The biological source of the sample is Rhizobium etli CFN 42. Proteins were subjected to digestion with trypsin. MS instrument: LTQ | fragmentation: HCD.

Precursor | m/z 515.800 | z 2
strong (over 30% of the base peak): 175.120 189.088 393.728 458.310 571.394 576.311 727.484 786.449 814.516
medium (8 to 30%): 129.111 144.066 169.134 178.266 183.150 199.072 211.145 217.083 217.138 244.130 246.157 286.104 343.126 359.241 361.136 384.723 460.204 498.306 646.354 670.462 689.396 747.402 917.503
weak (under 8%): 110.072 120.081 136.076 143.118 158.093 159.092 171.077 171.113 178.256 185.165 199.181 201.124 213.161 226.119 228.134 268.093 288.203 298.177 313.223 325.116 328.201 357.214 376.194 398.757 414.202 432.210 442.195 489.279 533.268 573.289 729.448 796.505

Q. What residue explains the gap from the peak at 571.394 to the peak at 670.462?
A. The separation is 99.068, consistent with valine (V) at residue mass 99.068.

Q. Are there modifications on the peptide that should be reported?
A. The answer is no.

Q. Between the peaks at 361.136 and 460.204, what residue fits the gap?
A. The residue mass of valine (V) is 99.068, which matches the gap of 99.068.

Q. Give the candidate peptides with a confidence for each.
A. DTSGVLVIAR (confidence 99%)

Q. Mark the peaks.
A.
| m/z | ion |
|---|---|
| 158.09 | y1-NH3 |
| 175.12 | y1 |
| 185.17 | VL-CO internal |
| 189.09 | a2 |
| 199.07 | b2-H2O |
| 213.16 | VL internal |
| 217.08 | b2 |
| 226.12 | SGV-H2O internal |
| 244.13 | SGV internal |
| 246.16 | y2 |
| 286.10 | b3-H2O |
| 343.13 | b4-H2O |
| 357.21 | SGVL internal |
| 359.24 | y3 |
| 361.14 | b4 |
| 398.76 | y8-H2O^2 |
| 432.21 | a5 |
| 442.20 | b5-H2O |
| 458.31 | y4 |
| 460.20 | b5 |
| 571.39 | y5 |
| 573.29 | b6 |
| 670.46 | y6 |
| 727.48 | y7 |
| 796.51 | y8-H2O |
| 814.52 | y8 |
Another precursor seems to contribute: LMPLSLSNR/2 at m/z 515.79, with y3 376.19, y4 489.28, y5 576.31, y6 689.40, y7 786.45